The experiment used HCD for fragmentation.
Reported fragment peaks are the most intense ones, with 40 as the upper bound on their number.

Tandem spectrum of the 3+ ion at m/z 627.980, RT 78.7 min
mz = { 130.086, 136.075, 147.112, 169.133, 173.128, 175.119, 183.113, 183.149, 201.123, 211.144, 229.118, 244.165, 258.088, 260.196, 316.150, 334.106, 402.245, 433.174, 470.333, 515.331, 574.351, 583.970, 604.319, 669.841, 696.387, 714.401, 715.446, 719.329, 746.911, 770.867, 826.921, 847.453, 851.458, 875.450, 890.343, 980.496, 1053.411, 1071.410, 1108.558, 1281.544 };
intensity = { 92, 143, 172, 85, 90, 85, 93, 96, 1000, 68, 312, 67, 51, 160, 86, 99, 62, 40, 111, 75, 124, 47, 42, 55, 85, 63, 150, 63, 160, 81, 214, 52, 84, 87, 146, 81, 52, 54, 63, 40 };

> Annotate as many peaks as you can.
147.112 -> y1 +K | 260.196 -> y2 +L | 470.333 -> y4 +PI | 714.401 -> y6 +DE | 851.458 -> y7 +H | 980.496 -> y8 +E | 1108.558 -> y9 +Q | 604.319 -> y10^2 +V | 669.841 -> y11^2 +M | 770.867 -> y13^2 +SD | 229.118 -> b2 +DL | 130.086 -> y1-NH3 | 696.387 -> y6-H2O | 201.123 -> a2 | 183.149 -> internal-PI-CO | 211.144 -> internal-PI | 316.150 -> internal-LSD | 334.106 -> internal-SDM | 433.174 -> internal-SDMV

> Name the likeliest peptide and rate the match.
#1 DLLSDMVQEHDEPILK (confidence 0.99)

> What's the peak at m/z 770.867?
That peak, m/z 770.867, is y13^2: the last 13 residues (SDMVQEHDEPILK), charge 2+.

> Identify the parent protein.
Nucleosome assembly protein 1-like 1 (NAP1L1, P55209), residues 179 to 194.